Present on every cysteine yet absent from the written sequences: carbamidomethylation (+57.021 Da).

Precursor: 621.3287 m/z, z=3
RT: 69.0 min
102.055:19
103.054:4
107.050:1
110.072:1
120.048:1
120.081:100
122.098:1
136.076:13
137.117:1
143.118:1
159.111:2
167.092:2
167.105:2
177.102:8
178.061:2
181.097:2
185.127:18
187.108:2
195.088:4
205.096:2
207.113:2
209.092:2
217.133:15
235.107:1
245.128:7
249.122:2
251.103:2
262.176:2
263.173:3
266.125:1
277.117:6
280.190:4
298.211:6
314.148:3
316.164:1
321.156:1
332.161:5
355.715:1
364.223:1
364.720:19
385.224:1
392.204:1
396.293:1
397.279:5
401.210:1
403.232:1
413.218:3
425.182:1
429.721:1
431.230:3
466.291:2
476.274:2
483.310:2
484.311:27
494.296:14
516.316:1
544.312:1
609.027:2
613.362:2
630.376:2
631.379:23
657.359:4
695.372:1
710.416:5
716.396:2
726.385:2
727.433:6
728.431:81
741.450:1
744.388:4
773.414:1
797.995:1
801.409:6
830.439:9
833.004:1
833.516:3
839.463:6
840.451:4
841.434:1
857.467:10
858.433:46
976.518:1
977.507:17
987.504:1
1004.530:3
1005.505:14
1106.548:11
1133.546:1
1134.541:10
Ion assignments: 185.127 y1 +R(+10), 298.211 y2 +L, 397.279 y3 +V, 484.311 y4 +S, 631.379 y5 +F, 728.431 y6 +P, 364.720 y6^2, 857.467 y7 +E, 494.296 b4, 657.359 b5 +Y, 744.388 b6 +S, 801.409 b7 +G, 401.210 b7^2, 858.433 b8 +G, 429.721 b8^2, 1005.505 b9 +F, 1134.541 b10 +E, 710.416 y6-H2O, 355.715 y6-H2O^2, 839.463 y7-H2O, 840.451 y7-NH3, 263.173 b2-NH3, 726.385 b6-H2O, 392.204 b7-H2O^2, 716.396 a6, 773.414 a7, 830.439 a8, 977.507 a9, 1106.548 a10, 159.111 SV-CO internal, 177.102 GF-CO internal, 187.108 SV internal, 205.096 GF internal, 207.113 FS-CO internal, 217.133 PF-CO internal, 235.107 FS internal, 245.128 PF internal, 249.122 FE-CO internal, 251.103 YS internal, 277.117 FE internal, 314.148 PFS-H2O internal, 332.161 PFS internal, 431.230 PFSV internal, 544.312 PFSVL internal, 102.055 E immonium, 120.081 F immonium, 136.076 Y immonium
Top candidate: LR(+10)VDYSGGFEPFSVLR(+10)
Confidence: very high
Chemical formula: C73[13C]12H128N14[15N]8O24 | Precursor error: +0.3 ppm | Matched intensity: 88% | Bond coverage: 12 of 15 | Protein's organism: Homo sapiens

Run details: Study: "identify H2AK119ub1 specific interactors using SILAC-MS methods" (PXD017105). Material from Homo sapiens was analysed. SILAC-labelled 293T nuclear extract; pull-down with biotinylated H2A or H2AK119ub1 mononucleosomes on streptavidin beads; light and heavy eluates combined, in-gel digested; nano-LC-MS/MS on Easy nLC 1000 with Q Exactive. Experimental condition: strain: HEK293T; material: nuclear extract pull-down; extract: mononucleosome pull-down, in-gel digest; bait: H2AK119ub1 mononucleosome and unmodified H2A mononucleosome mixed. Protease: trypsin. The mass spectrometer used was Q Exactive, with HCD as the fragmentation method.